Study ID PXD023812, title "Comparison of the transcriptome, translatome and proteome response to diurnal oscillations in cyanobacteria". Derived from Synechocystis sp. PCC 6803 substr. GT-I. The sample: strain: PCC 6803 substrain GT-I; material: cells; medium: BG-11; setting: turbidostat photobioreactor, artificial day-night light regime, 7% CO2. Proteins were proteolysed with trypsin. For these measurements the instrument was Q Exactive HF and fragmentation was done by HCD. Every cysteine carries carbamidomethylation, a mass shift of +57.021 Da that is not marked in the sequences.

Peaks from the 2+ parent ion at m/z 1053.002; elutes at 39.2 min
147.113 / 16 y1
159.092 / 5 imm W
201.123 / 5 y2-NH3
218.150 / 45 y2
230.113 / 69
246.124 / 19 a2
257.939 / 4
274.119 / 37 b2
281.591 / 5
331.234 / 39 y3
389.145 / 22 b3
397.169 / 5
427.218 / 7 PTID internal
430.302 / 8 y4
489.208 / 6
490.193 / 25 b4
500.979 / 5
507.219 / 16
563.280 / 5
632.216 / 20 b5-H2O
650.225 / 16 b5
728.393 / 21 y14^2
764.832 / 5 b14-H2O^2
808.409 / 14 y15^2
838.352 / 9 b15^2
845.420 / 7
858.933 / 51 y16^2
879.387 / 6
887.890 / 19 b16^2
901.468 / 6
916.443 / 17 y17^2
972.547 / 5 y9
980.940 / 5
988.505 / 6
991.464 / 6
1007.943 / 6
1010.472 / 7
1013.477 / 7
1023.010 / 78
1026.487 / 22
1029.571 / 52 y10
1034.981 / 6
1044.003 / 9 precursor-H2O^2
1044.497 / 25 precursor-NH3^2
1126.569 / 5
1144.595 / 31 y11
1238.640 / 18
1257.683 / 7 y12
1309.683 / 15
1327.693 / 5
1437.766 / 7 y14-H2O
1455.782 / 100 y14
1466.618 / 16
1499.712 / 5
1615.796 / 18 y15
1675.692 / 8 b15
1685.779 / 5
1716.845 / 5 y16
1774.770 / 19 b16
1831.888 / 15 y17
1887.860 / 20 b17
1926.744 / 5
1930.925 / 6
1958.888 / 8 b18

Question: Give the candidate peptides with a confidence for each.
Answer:
- SWDTCPTIDGGREAEVLAK (0.99)